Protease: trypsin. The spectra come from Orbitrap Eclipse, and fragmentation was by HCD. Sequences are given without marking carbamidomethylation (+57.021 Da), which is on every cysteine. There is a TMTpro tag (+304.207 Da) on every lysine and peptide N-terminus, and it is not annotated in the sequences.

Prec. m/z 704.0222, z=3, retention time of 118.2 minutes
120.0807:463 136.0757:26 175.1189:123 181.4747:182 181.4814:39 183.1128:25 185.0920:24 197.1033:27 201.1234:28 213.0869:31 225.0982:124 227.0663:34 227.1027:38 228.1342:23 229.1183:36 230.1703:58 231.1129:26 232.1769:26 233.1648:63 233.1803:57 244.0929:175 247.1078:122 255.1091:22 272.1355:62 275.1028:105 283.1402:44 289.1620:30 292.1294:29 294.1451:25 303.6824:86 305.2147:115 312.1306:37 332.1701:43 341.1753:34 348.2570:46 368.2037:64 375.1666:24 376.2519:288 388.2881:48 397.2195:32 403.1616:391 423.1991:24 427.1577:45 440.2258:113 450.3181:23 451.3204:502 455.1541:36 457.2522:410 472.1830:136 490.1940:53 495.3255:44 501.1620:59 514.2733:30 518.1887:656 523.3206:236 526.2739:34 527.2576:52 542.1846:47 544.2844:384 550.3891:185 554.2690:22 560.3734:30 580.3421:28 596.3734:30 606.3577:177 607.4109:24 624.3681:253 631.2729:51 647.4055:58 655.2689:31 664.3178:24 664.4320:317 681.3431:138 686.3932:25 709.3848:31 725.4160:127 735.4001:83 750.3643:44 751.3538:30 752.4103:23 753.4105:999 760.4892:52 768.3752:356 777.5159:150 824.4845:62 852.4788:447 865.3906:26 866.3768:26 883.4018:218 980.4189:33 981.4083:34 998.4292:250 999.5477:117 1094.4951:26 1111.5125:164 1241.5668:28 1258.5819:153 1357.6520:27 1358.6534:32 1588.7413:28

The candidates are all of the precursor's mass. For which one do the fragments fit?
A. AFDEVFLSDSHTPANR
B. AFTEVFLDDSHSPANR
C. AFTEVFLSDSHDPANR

Which one? B, AFTEVFLDDSHSPANR. In terms of matched b and y ions, the counts are 5 for A, 18 for B and 13 for C.

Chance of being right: 99%
Ion assignments:
- 753.4105: b4
- 120.0807: immonium F
- 852.4788: b5
- 457.2522: y4
- 544.2844: y5
- 768.3752: y7
- 376.2519: b1
- 624.3681: b3
- 998.4292: y9
- 523.3206: b2
- 883.4018: y8
- 606.3577: b3-H2O
- 1111.5125: y10
- 1258.5819: y11
- 681.3431: y6
- 725.4160: a4
- 225.0982: internal SH
- 175.1189: y1
- 999.5477: b6
- 305.2147: whole tag
- 440.2258: y4-NH3
- 735.4001: b4-H2O
- 272.1355: y2-NH3
- 824.4845: a5
- 527.2576: y5-NH3
- 348.2570: a1
- 427.1577: internal DSHS
- 495.3255: a2
- 750.3643: y7-H2O
- 283.1402: internal PAN
- 332.1701: y6-H2O²⁺
- 312.1306: internal SHS
- 229.1183: internal EV
- 455.1541: internal DDSH
- 981.4083: y9-NH3
- 341.1753: y6²⁺
- 526.2739: y5-H2O
- 980.4189: y9-H2O
- 1358.6534: y12 M+1
- 751.3538: y7-NH3
- 289.1620: y2
- 596.3734: a3
- 1241.5668: y11-NH3
- 201.1234: internal EV-CO
- 197.1033: internal SH-CO
- 1357.6520: y12
- 865.3906: y8-H2O
- 866.3768: y8-NH3
- 1094.4951: y10-NH3
- 185.0920: internal SP
- 664.3178: y6-NH3